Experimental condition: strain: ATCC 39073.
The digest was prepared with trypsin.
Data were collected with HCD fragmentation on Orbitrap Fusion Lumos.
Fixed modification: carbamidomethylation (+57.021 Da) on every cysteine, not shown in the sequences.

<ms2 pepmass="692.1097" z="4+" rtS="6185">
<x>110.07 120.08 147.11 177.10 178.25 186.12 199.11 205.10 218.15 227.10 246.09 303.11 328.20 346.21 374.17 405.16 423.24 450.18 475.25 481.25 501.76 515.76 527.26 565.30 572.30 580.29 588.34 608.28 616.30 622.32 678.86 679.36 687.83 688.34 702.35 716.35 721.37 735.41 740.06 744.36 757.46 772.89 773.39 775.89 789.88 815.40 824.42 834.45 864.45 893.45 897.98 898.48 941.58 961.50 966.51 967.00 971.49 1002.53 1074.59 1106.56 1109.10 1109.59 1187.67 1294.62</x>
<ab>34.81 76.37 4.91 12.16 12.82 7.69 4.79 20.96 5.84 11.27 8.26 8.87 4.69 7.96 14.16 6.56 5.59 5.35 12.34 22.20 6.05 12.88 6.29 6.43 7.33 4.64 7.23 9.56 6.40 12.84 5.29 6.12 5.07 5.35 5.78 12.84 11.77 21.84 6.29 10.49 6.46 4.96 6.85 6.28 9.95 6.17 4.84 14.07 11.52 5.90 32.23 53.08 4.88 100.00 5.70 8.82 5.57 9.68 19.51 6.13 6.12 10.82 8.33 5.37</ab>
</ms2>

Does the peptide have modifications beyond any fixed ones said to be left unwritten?
No, there is none to report.

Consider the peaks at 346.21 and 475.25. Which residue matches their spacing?
Subtraction gives 129.04, which matches the residue mass of glutamate (E) (129.04).

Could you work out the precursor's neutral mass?
First m/z − 1.00728, then × 4: 2764.410 Da.

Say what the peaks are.
y1 +K at 147.11; y2 +A at 218.15; y3 +Q at 346.21; y4 +E at 475.25; y5 +I at 588.34; y6 +F at 735.41; y7 +E at 864.45; y8 +P at 961.50; y8++ at 481.25; y9 +L at 1074.59; y10 +L at 1187.67; y15++ at 897.98; y16++ +H at 966.51; y19++ +TLA at 1109.10; b2 +FG at 205.10; b4 +MN at 450.18; b9 at 971.49; b12 +PPE at 1294.62; b14++ +FH at 789.88; y3-H2O at 328.20; a2 at 177.10; internal PE-CO at 199.11; internal PE at 227.10; internal MN at 246.09; internal GMN at 303.11; internal PEF at 374.17; internal TLAH at 423.24; internal PEFIE at 616.30; internal PPEFHL at 721.37; internal PEFIEQ at 744.36; imm H at 110.07; imm F at 120.08; y15++ iso1 at 898.48; y16++ iso1 at 967.00; y19++ iso1 at 1109.59

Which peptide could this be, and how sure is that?
FGMNVTLAHPPEFHLLPEFIEQAK
ID confidence: secure, 99%

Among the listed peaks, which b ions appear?
b2, b4, b9, b12 and b14.

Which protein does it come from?
Ornithine carbamoyltransferase (Moth_1996, Q2RGZ7), residues 190 to 213.